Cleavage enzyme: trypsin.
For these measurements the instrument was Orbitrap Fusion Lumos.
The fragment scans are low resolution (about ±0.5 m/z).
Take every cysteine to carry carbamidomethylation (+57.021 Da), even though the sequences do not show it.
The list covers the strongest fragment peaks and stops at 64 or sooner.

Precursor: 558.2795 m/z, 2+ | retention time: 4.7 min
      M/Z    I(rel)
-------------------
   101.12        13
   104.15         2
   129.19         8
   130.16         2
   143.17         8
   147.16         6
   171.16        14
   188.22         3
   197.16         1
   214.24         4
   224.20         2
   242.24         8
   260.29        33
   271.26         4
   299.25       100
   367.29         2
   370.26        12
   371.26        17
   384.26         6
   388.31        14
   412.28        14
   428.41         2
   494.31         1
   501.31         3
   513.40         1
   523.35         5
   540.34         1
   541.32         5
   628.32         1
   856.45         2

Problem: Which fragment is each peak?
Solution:
m/z 101.12: a1
m/z 104.15: imm M
m/z 129.19: y1-H2O
m/z 147.16: y1
m/z 242.24: y2-H2O or b2-H2O
m/z 260.29: y2
m/z 370.26: b3-H2O
m/z 371.26: b3-NH3 or y3-NH3
m/z 388.31: y3 or b3

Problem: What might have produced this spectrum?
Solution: QMQPQDQLK (99%)

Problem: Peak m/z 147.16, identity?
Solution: m/z 147.16 represents y1, namely the last residue (K), charge 1+.

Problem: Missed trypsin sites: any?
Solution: No site was missed.